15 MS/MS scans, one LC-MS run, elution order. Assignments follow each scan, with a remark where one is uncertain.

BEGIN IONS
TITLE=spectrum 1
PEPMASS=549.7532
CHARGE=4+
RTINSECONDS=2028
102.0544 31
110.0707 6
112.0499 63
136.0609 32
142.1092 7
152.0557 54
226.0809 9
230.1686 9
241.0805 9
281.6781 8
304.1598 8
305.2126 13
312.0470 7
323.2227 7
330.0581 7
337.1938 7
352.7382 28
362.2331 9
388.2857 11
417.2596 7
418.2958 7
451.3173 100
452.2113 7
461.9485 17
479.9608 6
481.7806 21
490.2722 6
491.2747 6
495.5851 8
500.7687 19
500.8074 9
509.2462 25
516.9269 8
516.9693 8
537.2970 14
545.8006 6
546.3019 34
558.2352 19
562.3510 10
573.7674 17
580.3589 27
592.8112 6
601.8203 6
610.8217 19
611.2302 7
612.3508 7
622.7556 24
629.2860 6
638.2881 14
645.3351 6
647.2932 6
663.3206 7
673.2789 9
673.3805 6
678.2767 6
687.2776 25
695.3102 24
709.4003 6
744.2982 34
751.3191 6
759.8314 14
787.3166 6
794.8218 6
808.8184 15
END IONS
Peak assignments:
ion	m/z
y1	451.32
y2	580.36
y3	709.40
b1	362.23
b2	491.27
b7²⁺	558.24
b8²⁺	622.76
b9²⁺	687.28
b10²⁺	744.30
b11²⁺	808.82
y2-H2O	562.35
y2-H2O²⁺	281.68
y8-H2O²⁺	673.28
y9-H2O²⁺	751.32
b7-H3PO4²⁺	509.25
b8-H3PO4²⁺	573.77
b9-H3PO4²⁺	638.29
b9-H2O²⁺	678.28
b10-H3PO4²⁺	695.31
b11-H3PO4²⁺	759.83
immonium E	102.05
intact tag	305.21
Proposed sequence: (+304.21)-GEGERS(+79.97)DEENEEK(+304.21)
Confidence: good
Mods: a TMTpro tag on the N-terminus, phosphorylation on S6 and a TMTpro tag on K13; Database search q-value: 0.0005

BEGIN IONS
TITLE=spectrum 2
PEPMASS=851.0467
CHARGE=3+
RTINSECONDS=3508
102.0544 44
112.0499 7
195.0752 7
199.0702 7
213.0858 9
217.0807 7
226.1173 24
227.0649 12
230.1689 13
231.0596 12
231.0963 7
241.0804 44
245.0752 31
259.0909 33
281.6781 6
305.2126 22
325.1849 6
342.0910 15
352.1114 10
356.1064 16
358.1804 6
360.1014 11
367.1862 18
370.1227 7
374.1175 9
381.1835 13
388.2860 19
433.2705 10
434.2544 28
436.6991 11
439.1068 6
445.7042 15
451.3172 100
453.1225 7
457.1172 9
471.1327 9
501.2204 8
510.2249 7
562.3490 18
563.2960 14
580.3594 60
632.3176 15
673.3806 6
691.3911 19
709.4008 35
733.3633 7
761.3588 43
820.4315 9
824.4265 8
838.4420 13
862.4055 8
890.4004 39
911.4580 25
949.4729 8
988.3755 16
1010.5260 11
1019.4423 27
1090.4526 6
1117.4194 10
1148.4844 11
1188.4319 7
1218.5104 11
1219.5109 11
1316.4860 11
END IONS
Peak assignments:
ion	m/z
y1	451.32
y2	580.36
y3	709.40
y4	824.43
y5	911.46
y6	1010.53
b1	433.27
b7	1188.43
b8	1316.49
y2-H2O	562.35
y2-H2O²⁺	281.68
y3-H2O	691.39
b7-H3PO4	1090.45
b8-H3PO4	1218.51
int(PQV)	325.18
int(DDE-H2O)	342.09
int(DEE-H2O)	356.11
int(DDE)	360.10
int(DEE)	374.12
immonium E	102.05
intact tag	305.21
b8-H3PO4 iso1	1219.51
Proposed sequence: (+304.21)-QNS(+79.97)DDEDQPQVSDEEK(+304.21)
Confidence: good
Mods: a TMTpro tag on the N-terminus, phosphorylation on S3 and a TMTpro tag on K16; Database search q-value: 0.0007

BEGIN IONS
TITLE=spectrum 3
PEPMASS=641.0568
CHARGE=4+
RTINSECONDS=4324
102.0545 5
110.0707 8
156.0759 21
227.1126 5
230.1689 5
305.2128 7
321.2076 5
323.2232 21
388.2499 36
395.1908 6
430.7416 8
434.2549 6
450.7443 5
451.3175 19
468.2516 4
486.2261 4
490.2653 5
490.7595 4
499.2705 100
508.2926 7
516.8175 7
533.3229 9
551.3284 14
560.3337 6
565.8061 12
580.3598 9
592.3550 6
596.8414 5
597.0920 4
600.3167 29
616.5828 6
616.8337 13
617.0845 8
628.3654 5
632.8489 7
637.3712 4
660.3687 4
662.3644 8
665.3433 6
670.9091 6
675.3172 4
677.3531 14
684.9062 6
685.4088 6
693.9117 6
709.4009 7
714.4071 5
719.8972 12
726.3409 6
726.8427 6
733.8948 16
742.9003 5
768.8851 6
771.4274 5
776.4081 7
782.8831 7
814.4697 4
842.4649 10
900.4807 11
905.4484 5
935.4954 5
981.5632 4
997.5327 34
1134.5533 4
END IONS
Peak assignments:
ion	m/z
y1	451.32
y2	580.36
y3	709.40
y5	935.50
y5²⁺	468.25
b1	434.25
b2	533.32
b3	662.36
b4	776.41
b5	905.45
b7	1134.55
y9-H3PO4²⁺	665.34
immonium E	102.05
intact tag	305.21
Proposed sequence: (+304.21)-EVENEQTPVS(+79.97)EPEEEK(+304.21)
Confidence: fair
Competing matches: (+304.21)-EVENEQT(+79.97)PVSEPEEEK(+304.21) [speculative]

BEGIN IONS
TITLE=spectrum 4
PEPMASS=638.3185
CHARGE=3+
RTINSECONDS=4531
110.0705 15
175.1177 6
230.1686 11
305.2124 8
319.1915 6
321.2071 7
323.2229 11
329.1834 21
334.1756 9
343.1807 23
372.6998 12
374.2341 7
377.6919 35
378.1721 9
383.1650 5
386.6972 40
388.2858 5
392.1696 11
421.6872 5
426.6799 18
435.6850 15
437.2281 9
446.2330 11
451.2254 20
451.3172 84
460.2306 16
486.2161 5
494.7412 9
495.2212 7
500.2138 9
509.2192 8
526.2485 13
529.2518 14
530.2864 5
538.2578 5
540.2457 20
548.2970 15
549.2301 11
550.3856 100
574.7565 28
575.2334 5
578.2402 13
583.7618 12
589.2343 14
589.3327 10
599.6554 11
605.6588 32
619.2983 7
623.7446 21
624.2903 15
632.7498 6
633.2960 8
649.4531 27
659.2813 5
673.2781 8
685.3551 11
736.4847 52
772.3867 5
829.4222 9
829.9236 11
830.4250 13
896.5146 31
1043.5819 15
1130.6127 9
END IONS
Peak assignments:
ion	m/z
y1	451.32
y2	550.39
y3	649.45
y4	736.48
y5	896.51
y6	1043.58
y7	1130.61
b4²⁺	392.17
b5²⁺	435.69
b6²⁺	509.22
b7²⁺	589.23
b8²⁺	632.75
b3-H3PO4	548.30
b4-H3PO4	685.36
b4-H3PO4²⁺	343.18
b4-H2O²⁺	383.17
b5-H3PO4	772.39
b5-H3PO4²⁺	386.70
b5-H2O²⁺	426.68
b6-H3PO4²⁺	460.23
b6-H2O²⁺	500.21
b7-H3PO4²⁺	540.25
b8-H3PO4²⁺	583.76
b8-H2O²⁺	623.74
b9-H3PO4²⁺	633.30
b9-H2O²⁺	673.28
precursor-H3PO4³⁺	605.66
immonium H	110.07
intact tag	305.21
Proposed sequence: (+304.21)-S(+79.97)SSHSFC(+57.02)SVVK(+304.21)
Confidence: good
Competing matches: (+304.21)-SS(+79.97)SHSFC(+57.02)SVVK(+304.21) [speculative]; (+304.21)-SSS(+79.97)HSFC(+57.02)SVVK(+304.21) [speculative]
Mods: a TMTpro tag on the N-terminus, phosphorylation on S1, carbamidomethylation on C7 and a TMTpro tag on K11; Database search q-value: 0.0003

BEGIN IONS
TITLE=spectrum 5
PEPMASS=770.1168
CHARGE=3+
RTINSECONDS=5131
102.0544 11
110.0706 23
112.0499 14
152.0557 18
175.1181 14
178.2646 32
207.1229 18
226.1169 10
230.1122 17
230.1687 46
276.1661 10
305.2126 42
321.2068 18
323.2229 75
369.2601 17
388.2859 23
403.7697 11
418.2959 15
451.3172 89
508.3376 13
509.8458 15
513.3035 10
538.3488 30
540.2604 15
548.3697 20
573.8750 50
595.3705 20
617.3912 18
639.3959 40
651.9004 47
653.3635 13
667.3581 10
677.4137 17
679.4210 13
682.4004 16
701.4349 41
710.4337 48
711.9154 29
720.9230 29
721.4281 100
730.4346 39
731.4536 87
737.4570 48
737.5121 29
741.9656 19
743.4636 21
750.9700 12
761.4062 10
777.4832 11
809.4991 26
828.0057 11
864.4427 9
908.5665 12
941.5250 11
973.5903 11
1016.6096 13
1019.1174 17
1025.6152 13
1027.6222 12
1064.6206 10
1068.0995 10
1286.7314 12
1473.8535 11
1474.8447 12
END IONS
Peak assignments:
ion	m/z
y1	451.32
y2	538.35
y3	639.40
y4	710.43
y5	809.50
y6	908.57
b1	737.51
b1²⁺	369.26
b4²⁺	509.85
b5²⁺	573.88
b6²⁺	617.39
y8-H3PO4	1064.62
y12-H3PO4	1473.85
b7-H3PO4²⁺	651.90
b8-H3PO4²⁺	701.43
b9-H3PO4²⁺	750.97
precursor-H3PO4³⁺	737.46
intact tag	305.21
y12-H3PO4 iso1	1474.84
Proposed sequence: (+304.21)-K(+304.21)PALQSS(+79.97)VVATSK(+304.21)
Confidence: good
Mods: a TMTpro tag on the N-terminus, a TMTpro tag on K1, phosphorylation on S7 and a TMTpro tag on K13; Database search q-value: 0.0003

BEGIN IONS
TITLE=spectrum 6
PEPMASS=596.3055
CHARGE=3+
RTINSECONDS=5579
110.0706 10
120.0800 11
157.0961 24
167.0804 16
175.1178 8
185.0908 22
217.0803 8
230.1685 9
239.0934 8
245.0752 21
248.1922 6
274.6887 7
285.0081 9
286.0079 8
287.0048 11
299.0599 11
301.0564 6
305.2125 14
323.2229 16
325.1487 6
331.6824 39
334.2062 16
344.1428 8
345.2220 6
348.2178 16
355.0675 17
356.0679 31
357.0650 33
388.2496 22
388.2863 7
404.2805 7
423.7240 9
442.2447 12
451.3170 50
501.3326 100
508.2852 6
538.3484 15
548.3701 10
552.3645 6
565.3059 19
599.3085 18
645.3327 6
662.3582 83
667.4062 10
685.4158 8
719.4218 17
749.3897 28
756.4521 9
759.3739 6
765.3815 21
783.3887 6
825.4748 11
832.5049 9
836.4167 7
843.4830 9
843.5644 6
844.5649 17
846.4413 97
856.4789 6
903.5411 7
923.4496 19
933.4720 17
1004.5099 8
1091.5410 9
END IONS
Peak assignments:
ion	m/z
y1	175.12
y3	345.22
y4	508.29
y5	565.31
y6	662.36
y6²⁺	331.68
y7	749.39
y8	846.44
y8²⁺	423.72
y9	933.47
y10	1004.51
y11	1091.54
b2	599.31
b4	783.39
y6-NH3	645.33
b2-H3PO4	501.33
b4-H3PO4	685.42
b4-H2O	765.38
b5-H3PO4	756.45
b5-H2O	836.42
b6-H3PO4	843.48
b6-H2O	923.45
int(PS-CO)	157.10
int(PS-H2O)	167.08
int(PS)	185.09
intact tag	305.21
Proposed sequence: (+304.21)-T(+79.97)LPSASPSPGYLGR
Confidence: firm
Mods: a TMTpro tag on the N-terminus and phosphorylation on T1; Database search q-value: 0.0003

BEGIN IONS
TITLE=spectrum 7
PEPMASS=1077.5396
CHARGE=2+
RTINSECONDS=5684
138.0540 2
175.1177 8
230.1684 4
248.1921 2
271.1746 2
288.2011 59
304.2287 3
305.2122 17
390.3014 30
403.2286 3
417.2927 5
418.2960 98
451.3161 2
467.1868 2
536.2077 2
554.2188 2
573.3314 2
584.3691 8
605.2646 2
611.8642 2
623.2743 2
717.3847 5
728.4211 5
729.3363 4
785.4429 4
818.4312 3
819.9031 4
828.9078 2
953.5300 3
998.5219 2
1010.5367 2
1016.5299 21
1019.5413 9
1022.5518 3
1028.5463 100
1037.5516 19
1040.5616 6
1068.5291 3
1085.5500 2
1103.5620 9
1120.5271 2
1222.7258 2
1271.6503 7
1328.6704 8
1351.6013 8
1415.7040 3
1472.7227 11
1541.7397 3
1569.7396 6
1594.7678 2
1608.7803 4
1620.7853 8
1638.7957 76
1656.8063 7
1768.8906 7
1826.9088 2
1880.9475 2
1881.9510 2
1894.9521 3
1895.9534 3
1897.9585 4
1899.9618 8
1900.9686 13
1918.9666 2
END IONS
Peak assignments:
ion	m/z
y1	175.12
y2	288.20
y3	403.23
y5	573.33
y7	717.38
y8	818.43
y10	1016.53
y11	1103.56
y13	1271.65
y14	1328.67
y15	1415.70
y16	1472.72
b1	418.30
y2-NH3	271.17
y10-H2O	998.52
y11-H2O	1085.55
y17-H3PO4	1541.74
y18-H3PO4	1638.80
y18-H3PO4²⁺	819.90
b3-H3PO4	584.37
b5-H3PO4	728.42
b6-H3PO4	785.44
b8-H3PO4	953.53
b9-H3PO4	1040.56
b9-H2O	1120.53
b17-H3PO4	1768.89
a1	390.30
precursor-H3PO4²⁺	1028.55
precursor-H2O²⁺	1068.53
intact tag	305.21
Proposed sequence: (+304.21)-LPS(+79.97)GSGPASPTTGSAVDIR
Confidence: firm
Mods: a TMTpro tag on the N-terminus and phosphorylation on S3; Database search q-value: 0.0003

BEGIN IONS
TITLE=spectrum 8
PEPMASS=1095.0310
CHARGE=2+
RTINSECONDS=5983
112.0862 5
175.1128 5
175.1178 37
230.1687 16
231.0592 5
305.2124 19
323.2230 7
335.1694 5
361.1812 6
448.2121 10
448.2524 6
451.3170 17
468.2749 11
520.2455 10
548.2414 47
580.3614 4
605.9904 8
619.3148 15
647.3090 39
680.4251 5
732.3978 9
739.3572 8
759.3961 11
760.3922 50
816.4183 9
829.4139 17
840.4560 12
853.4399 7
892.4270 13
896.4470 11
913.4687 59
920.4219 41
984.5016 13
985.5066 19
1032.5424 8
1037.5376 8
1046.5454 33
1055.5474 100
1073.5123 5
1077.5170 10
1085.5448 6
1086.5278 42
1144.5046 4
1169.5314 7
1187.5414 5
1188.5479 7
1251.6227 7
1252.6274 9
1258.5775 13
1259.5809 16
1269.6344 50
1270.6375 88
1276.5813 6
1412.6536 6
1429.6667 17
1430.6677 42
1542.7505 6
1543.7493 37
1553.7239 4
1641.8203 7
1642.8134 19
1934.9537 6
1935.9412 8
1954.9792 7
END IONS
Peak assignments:
ion	m/z
y1	175.12
y3	361.18
y4	448.21
y7	759.40
y8	816.42
y9	913.47
y10	984.50
y11	1085.54
y13	1269.63
y14	1429.67
y15	1542.75
y16	1641.82
b1	548.24
b2	647.31
b3	760.39
b4	920.42
b8	1276.58
b10	1430.67
y9-NH3	896.45
y13-H2O	1251.62
b7-H2O	1187.54
b8-H2O	1258.58
b10-H2O	1412.65
a1	520.25
a2	619.31
a3	732.40
a4	892.43
immonium R-NH3	112.09
intact tag	305.21
b7-H2O iso1	1188.55
y13-H2O iso1	1252.63
b8-H2O iso1	1259.58
Proposed sequence: (+304.21)-Y(+79.97)VLC(+57.02)PSTAPGPTLSADR
Confidence: firm
Mods: a TMTpro tag on the N-terminus, phosphorylation on Y1 and carbamidomethylation on C4; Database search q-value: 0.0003

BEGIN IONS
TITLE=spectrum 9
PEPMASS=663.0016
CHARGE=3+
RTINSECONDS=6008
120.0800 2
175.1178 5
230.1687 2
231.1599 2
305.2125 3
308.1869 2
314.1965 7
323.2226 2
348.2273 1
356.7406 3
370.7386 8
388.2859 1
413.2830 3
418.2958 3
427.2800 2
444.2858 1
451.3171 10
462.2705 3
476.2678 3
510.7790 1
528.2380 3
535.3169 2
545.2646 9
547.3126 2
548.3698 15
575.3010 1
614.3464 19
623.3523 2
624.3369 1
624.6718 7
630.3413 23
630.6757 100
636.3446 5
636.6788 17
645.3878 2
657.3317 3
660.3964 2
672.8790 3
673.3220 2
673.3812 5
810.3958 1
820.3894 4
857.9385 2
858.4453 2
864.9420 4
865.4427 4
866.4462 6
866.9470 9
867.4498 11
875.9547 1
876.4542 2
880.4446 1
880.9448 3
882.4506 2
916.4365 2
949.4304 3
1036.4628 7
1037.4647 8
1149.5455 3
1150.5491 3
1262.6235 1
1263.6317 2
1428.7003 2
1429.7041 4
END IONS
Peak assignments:
ion	m/z
y1	175.12
y5	545.26
y6	673.32
y7	820.39
y8	949.43
y9	1036.46
y10	1149.55
y11	1262.62
b1²⁺	231.16
b5²⁺	476.27
y5-NH3	528.24
y13-H3PO4	1428.70
b3-H3PO4²⁺	314.20
b4-H3PO4²⁺	370.74
b5-H3PO4²⁺	427.28
b6-H2O²⁺	510.78
b7-H3PO4²⁺	535.32
b7-H2O²⁺	575.30
b9-H3PO4²⁺	672.88
precursor-H3PO4³⁺	630.34
immonium F	120.08
intact tag	305.21
y9 iso1	1037.46
y10 iso1	1150.55
Proposed sequence: (+304.21)-RPS(+79.97)LLSEFQPGSER
Confidence: firm
Mods: a TMTpro tag on the N-terminus and phosphorylation on S3; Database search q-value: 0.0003

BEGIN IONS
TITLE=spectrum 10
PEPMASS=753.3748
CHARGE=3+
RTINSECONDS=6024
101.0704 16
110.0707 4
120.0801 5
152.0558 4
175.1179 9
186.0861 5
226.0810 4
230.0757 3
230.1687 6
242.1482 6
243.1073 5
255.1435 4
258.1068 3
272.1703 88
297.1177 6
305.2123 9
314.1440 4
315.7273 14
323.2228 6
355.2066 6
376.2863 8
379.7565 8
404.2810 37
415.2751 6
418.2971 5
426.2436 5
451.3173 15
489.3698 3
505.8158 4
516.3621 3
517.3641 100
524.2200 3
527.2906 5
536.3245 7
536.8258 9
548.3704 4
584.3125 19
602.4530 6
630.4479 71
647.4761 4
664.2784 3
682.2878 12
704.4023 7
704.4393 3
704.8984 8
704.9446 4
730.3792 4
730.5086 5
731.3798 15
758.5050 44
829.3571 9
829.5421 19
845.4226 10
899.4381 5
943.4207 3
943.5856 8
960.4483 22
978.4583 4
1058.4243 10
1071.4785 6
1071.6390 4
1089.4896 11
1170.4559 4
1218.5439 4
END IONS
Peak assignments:
ion	m/z
y1	175.12
y2	272.17
y4	524.22
y6	682.29
y7	829.36
y9	1058.42
b1	404.28
b2	517.36
b3	630.45
b4	758.51
b5	829.54
b6	943.59
b7	1071.64
y2-NH3	255.14
y3-H3PO4	355.21
y4-H3PO4	426.24
y5-H3PO4	527.29
y6-H3PO4	584.31
y6-H2O	664.28
y7-H3PO4	731.38
y8-H3PO4	845.42
y9-H3PO4	960.45
y10-H3PO4	1089.49
a1	376.29
a2	489.37
a3	602.45
a4	730.51
int(AN)	186.09
int(DN)	230.08
int(IQ)	242.15
int(NQ)	243.11
int(QE)	258.11
int(QAN)	314.14
immonium Q	101.07
immonium F	120.08
intact tag	305.21
Proposed sequence: (+304.21)-VLIQANQEDNFGTAT(+79.97)PR
Confidence: firm
Mods: a TMTpro tag on the N-terminus and phosphorylation on T15; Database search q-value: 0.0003

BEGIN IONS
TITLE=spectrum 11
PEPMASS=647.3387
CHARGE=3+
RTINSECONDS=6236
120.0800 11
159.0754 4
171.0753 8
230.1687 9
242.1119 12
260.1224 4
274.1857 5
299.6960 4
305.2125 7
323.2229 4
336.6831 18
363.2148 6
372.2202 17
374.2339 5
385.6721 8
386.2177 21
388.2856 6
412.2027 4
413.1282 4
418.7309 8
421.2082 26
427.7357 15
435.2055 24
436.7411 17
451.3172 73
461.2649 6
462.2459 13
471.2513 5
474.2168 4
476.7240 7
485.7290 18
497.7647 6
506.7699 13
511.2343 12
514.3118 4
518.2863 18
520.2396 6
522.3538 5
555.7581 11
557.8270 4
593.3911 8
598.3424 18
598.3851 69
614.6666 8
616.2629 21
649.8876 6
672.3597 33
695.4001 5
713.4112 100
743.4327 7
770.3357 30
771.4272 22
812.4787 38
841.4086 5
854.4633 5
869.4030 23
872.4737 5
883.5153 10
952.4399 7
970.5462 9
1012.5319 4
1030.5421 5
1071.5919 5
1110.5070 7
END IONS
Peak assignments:
ion	m/z
y1	451.32
y2	598.39
y2²⁺	299.70
y3	713.41
y4	812.48
y5	883.52
y6	970.55
y7	1071.59
b3	616.26
b5	770.34
b6	869.40
y3-H2O	695.40
b2-H3PO4	461.26
b3-H3PO4	518.29
b5-H3PO4	672.36
b6-H3PO4	771.43
b7-H3PO4	872.47
b7-H2O	952.44
b9-H3PO4	1030.54
b9-H2O	1110.51
a6	841.41
int(SA)	159.08
int(SGP)	242.11
int(TSA)	260.12
immonium F	120.08
intact tag	305.21
Proposed sequence: (+304.21)-S(+79.97)SGPGVTSAVDFK(+304.21)
Confidence: good
Competing matches: (+304.21)-SS(+79.97)GPGVTSAVDFK(+304.21) [speculative]
Mods: a TMTpro tag on the N-terminus, phosphorylation on S1 and a TMTpro tag on K13; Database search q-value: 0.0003

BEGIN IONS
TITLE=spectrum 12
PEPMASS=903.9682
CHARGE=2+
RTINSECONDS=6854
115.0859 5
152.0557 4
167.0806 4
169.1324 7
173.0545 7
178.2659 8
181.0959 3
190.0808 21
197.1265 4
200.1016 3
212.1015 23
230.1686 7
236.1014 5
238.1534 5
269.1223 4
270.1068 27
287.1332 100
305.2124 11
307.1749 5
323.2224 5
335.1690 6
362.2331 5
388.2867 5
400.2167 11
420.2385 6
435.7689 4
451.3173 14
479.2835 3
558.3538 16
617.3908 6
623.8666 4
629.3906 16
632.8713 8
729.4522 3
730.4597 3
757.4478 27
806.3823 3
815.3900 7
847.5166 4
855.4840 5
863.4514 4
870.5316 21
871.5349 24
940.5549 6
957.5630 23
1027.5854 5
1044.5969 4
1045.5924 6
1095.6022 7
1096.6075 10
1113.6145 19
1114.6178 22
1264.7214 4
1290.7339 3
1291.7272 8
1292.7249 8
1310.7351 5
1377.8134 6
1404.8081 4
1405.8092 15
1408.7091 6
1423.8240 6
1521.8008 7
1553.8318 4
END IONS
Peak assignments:
ion	m/z
y2	190.08
y3	287.13
y4	400.22
b1	362.23
b3	558.35
b4	629.39
b5	757.45
b6	870.53
b7	957.56
b8	1044.60
y2-NH3	173.05
y3-H2O	269.12
y3-NH3	270.11
b9-H3PO4	1113.61
a5	729.45
int(PV-CO)	169.13
int(PV)	197.13
int(AQ)	200.10
int(PN)	212.10
intact tag	305.21
b9-H3PO4 iso1	1114.62
Proposed sequence: (+304.21)-GPVAQLSSS(+79.97)PVLPNG
Confidence: firm
Mods: a TMTpro tag on the N-terminus and phosphorylation on S9; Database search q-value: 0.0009; Peptide ends: one end was not made by the enzyme

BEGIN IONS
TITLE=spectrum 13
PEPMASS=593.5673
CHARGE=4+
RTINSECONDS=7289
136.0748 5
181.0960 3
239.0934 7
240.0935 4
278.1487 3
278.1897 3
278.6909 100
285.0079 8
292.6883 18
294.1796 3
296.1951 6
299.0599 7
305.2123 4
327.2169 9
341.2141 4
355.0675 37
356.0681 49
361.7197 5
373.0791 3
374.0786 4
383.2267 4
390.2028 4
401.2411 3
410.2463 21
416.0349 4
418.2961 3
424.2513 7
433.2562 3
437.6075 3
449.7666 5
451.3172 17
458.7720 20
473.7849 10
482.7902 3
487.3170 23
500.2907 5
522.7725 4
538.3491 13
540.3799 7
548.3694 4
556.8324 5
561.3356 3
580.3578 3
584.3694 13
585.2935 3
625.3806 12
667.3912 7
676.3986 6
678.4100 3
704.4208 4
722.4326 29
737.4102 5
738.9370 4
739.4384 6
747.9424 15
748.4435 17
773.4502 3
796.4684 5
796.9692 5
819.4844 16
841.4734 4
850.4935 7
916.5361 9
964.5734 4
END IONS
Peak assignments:
ion	m/z
y1	451.32
y2	538.35
y3	625.38
y4	722.43
y4²⁺	361.72
y5	819.48
y5²⁺	410.25
y6	916.54
y6²⁺	458.77
b1	418.30
b2	585.29
y4-H2O	704.42
y5-H2O²⁺	401.24
y6-H2O²⁺	449.77
y7-H3PO4²⁺	500.29
y8-H3PO4²⁺	556.83
y12-H3PO4²⁺	747.94
y13-H3PO4²⁺	796.47
b2-H3PO4	487.32
b3-H3PO4	584.37
b7-H3PO4	964.57
int(PSVV)	383.23
intact tag	305.21
y12-H3PO4²⁺ iso1	748.44
y13-H3PO4²⁺ iso1	796.97
Proposed sequence: (+304.21)-IS(+79.97)PPPSVVLT(+79.97)PPPSSK(+304.21)
Confidence: firm
Mods: a TMTpro tag on the N-terminus, phosphorylation on S2, phosphorylation on T10 and a TMTpro tag on K16; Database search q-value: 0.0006

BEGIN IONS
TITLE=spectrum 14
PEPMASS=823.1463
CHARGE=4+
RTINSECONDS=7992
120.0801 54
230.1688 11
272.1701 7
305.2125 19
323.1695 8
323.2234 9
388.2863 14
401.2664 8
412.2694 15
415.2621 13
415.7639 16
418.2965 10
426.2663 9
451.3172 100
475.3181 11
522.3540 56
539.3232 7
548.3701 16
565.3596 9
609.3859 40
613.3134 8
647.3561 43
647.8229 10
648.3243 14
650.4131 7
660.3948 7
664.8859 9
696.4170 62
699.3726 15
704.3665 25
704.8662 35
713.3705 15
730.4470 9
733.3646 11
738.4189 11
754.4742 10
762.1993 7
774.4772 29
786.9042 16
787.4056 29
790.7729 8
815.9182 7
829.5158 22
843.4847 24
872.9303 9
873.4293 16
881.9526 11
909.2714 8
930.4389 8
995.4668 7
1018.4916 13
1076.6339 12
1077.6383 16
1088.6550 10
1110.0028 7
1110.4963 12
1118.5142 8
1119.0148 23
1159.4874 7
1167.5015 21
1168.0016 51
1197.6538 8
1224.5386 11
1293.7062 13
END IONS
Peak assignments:
ion	m/z
y1	451.32
y2	522.35
y3	609.39
y4	696.42
y5	843.48
b1	418.30
b9²⁺	613.31
b11²⁺	713.37
b12²⁺	786.90
b14²⁺	872.93
b15²⁺	930.44
b19²⁺	1167.50
b4-H3PO4	730.45
b5-H3PO4	829.52
b5-H3PO4²⁺	415.26
b10-H2O²⁺	647.82
b11-H2O²⁺	704.37
b19-H3PO4²⁺	1118.51
immonium F	120.08
intact tag	305.21
b10-H2O²⁺ iso1	648.32
b11-H2O²⁺ iso1	704.87
b12²⁺ iso1	787.41
b14²⁺ iso1	873.43
b19²⁺ iso1	1168.00
Proposed sequence: (+304.21)-IRSS(+79.97)VPSGGSLFGDDEDDDLFSSAK(+304.21)
Confidence: tentative
Competing matches: (+304.21)-IRS(+79.97)SVPSGGSLFGDDEDDDLFSSAK(+304.21) [speculative]

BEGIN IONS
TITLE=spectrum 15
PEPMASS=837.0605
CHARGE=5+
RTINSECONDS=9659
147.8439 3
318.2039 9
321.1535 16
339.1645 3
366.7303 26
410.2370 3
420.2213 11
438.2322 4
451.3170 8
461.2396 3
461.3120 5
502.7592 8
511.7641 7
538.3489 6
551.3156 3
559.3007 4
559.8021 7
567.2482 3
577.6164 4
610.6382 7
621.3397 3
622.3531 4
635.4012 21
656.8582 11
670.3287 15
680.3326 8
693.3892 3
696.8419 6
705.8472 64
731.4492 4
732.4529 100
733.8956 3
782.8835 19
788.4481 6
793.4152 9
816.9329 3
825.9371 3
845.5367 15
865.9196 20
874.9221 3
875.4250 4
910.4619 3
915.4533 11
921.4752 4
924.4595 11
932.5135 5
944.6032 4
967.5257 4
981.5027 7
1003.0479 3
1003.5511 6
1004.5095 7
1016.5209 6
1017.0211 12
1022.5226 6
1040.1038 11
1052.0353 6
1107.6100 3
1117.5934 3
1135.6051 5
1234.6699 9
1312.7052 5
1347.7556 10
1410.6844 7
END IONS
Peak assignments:
ion	m/z
y1	451.32
y2	538.35
y3	635.40
y3²⁺	318.20
y4	732.45
y4²⁺	366.73
y5	845.54
y6	944.60
y18²⁺	1040.10
b1	461.31
b9²⁺	670.33
b10	1410.68
b10²⁺	705.85
b12²⁺	782.88
b14²⁺	874.92
b15²⁺	924.46
b17²⁺	1016.52
b18²⁺	1052.04
b9-H3PO4²⁺	621.34
b10-H3PO4	1312.71
b10-H3PO4²⁺	656.86
b10-H2O²⁺	696.84
b12-H3PO4²⁺	733.90
b14-H3PO4²⁺	825.94
b14-H2O²⁺	865.92
b15-H2O²⁺	915.45
b17-H3PO4²⁺	967.53
b18-H3PO4²⁺	1003.05
int(PGPS)	339.16
int(PGPSV)	438.23
int(PGPSVI)	551.32
b14²⁺ iso1	875.43
b18-H3PO4²⁺ iso1	1003.55
b17²⁺ iso1	1017.02
Proposed sequence: (+304.21)-RPESVGS(+79.97)LEAPGPSVIAAPPSGGGNLLQTLVLPPSK(+304.21)
Confidence: fair
Competing matches: (+304.21)-RPES(+79.97)VGSLEAPGPSVIAAPPSGGGNLLQTLVLPPSK(+304.21) [speculative]

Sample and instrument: TMT-labelled peptides enriched for phosphopeptides (pS/pT/pY), fractionated, analysed by LC-MS with a 180 min gradient. Experimental condition: fraction: 1. Enzyme used for proteolysis: trypsin. The spectra were recorded with HCD fragmentation.